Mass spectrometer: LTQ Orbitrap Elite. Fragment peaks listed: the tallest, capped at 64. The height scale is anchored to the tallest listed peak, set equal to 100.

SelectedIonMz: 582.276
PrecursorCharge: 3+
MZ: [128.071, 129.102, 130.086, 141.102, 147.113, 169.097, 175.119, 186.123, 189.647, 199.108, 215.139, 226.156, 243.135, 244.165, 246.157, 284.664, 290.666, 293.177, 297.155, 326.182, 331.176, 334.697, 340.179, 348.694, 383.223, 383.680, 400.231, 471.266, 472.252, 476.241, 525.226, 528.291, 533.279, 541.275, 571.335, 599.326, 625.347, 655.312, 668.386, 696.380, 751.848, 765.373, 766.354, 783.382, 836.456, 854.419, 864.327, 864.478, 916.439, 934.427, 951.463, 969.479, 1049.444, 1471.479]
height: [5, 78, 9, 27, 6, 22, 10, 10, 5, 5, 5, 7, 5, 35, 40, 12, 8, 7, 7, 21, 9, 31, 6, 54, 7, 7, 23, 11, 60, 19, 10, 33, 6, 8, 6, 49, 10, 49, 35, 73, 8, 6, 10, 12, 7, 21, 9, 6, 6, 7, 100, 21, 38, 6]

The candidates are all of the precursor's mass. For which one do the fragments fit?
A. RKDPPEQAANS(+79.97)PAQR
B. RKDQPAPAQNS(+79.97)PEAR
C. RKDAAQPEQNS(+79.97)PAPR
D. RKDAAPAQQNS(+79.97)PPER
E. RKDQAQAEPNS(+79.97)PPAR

RKDQPAPAQNS(+79.97)PEAR (B). b and y ions with a match: 3 for A, 11 for B, 3 for C, 3 for D and 5 for E.

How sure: 99%
Fragment assignments: 141.102 is int PA-CO, 169.097 is int PA, 175.119 is y1, 246.157 is y2, 297.155 is int QPA, 340.179 is b6-NH3^2, 348.694 is b6^2, 400.231 is b3, 472.252 is y4, 476.241 is y9-H3PO4^2, 525.226 is y9^2, 528.291 is b4, 541.275 is y5-H3PO4, 625.347 is b5, 655.312 is y6-H3PO4, 668.386 is a6, 696.380 is b6, 783.382 is y7-H3PO4, 854.419 is y8-H3PO4, 864.327 is y7-NH3, 864.478 is b8, 951.463 is y9-H3PO4, 1049.444 is y9